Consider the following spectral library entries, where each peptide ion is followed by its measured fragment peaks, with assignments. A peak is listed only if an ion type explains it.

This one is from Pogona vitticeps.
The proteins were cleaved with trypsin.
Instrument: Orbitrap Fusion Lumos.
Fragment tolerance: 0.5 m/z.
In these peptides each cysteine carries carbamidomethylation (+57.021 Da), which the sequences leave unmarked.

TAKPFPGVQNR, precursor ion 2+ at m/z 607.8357
301.24	2	b3+
335.82	3	y6++
457.94	3	y8++
522.08	16	y9++
545.35	3	b5+
670.38	16	y6+
817.49	5	y7+
897.49	2	y8-NH3+
914.53	100	y8+
1042.60	2	y9+
Confidence in the match: near certain